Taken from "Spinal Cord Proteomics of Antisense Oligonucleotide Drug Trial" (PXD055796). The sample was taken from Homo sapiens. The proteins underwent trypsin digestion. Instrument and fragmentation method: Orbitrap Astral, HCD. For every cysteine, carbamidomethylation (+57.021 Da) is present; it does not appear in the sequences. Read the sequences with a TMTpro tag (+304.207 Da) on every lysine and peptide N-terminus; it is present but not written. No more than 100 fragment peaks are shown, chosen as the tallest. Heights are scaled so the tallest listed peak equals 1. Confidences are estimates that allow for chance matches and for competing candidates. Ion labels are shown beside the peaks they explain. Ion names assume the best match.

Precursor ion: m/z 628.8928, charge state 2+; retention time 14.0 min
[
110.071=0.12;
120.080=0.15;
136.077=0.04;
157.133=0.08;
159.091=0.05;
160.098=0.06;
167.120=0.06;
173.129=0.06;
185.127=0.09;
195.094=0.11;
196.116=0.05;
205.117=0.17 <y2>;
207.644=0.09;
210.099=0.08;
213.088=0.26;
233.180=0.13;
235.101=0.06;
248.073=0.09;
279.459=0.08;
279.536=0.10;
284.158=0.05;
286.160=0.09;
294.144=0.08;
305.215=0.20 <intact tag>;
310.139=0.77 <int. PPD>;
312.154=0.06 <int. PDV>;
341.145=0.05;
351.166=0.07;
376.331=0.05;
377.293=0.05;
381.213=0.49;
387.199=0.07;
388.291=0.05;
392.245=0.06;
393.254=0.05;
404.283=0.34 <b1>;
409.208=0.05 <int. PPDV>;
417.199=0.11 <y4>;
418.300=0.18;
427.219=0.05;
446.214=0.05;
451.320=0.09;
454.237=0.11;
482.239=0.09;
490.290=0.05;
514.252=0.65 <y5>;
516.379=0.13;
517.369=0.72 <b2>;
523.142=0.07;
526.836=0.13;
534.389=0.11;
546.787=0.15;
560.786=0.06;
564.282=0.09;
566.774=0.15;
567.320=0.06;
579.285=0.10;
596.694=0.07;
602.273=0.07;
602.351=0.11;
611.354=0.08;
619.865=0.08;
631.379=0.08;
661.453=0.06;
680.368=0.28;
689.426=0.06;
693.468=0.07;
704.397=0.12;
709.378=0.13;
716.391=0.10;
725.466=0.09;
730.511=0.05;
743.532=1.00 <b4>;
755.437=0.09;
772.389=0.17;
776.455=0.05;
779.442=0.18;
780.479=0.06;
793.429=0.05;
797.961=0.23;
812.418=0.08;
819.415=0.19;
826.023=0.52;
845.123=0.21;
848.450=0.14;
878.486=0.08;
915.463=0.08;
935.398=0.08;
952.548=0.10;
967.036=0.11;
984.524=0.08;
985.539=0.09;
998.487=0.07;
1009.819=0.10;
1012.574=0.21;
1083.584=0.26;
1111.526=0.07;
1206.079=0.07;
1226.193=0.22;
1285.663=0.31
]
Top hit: VLLLPPDVS (secure)
Formula: C53[13C]7H102N10[15N]2O16
Explained intensity: 29%
Bond coverage: 5 of 8
From protein: Reticulon-4 (RTN4, Q9NQC3)
Protein positions: 948-956
Protein's organism: Homo sapiens